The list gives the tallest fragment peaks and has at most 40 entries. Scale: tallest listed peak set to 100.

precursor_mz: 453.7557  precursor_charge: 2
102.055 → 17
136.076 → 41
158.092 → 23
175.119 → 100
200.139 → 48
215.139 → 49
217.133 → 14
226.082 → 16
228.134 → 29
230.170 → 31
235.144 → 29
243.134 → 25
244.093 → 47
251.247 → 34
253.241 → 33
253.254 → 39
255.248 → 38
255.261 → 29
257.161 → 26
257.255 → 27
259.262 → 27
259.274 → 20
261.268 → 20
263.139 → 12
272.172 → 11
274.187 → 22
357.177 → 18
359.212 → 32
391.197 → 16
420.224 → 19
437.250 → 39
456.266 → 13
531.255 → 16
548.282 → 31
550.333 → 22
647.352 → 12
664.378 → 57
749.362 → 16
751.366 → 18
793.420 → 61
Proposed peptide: IENIYVR
Estimated confidence: 0.95
Lower-ranked matches: nothing close
Monoisotopic mass: 905.4971 Da | Mass error: -0.2 ppm | Matched intensity: 62% | Cleavages seen: 6 of 6 | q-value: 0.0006 | Neutral mass: 905.497 Da | Order not shown by the fragments: none
Labelled peaks: 102.055 = E immonium; 136.076 = Y immonium; 158.092 = y_1-17; 175.119 = y_1; 200.139 = internal-NI-28; 215.139 = a_2; 226.082 = internal-EN-18; 228.134 = internal-NI; 235.144 = internal-YV-28; 243.134 = b_2; 244.093 = internal-EN; 257.161 = y_2-17; 263.139 = internal-YV; 274.187 = y_2; 357.177 = b_3; 391.197 = internal-NIY; 420.224 = y_3-17; 437.250 = y_3; 550.333 = y_4; 647.352 = y_5-17; 664.378 = y_5; 793.420 = y_6

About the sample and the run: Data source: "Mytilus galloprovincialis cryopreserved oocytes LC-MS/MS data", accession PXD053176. Sample species: Mytilus galloprovincialis. Protein extraction, acetone precipitation, TCEP reduction, iodoacetamide alkylation, trypsin digestion, TMT10plex labelling, multiplexing and pre-fractionation into 8 fractions; LC-ESI-MS/MS on an LTQ Orbitrap Elite. Peptides were produced with trypsin as the protease. MS/MS acquired on LTQ Orbitrap Elite.